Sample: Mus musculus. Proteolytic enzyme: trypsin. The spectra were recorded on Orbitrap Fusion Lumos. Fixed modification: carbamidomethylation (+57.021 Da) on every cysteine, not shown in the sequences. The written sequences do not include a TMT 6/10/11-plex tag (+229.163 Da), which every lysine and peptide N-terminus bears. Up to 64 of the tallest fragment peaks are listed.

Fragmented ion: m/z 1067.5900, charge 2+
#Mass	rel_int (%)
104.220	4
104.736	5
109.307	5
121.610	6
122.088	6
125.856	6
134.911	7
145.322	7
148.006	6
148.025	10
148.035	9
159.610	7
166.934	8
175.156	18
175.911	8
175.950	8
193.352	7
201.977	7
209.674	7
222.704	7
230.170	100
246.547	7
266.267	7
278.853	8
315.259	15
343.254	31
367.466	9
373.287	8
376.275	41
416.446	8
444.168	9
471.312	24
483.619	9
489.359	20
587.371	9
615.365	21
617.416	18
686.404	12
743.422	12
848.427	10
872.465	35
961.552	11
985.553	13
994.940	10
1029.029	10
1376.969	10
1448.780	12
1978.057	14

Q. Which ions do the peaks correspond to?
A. 230.17 [tag ion] | 315.26 [a(1)] | 343.25 [b(1)] | 376.28 [y(1)] | 471.31 [b(2)] | 489.36 [y(2)] | 587.37 [a(4)] | 615.37 [b(4)] | 617.42 [y(3)] | 686.40 [b(5)] | 743.42 [b(6)] | 872.47 [b(7)] | 961.55 [y(6)] | 985.55 [b(8)] | 1448.78 [y(11)]

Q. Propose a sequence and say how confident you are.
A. IQGSAGEISTSQEQLK
ID confidence: 0.99
Other possibilities: none found

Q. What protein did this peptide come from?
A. NFX1-type zinc finger-containing protein 1 (Znfx1, Q8R151), residues 1642 to 1657.

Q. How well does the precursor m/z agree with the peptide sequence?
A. Expected m/z 1067.5914; deviation -1.3 ppm.

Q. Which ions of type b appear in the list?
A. b1, b2, b4, b5, b6, b7 and b8.

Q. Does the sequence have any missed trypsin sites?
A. It has none.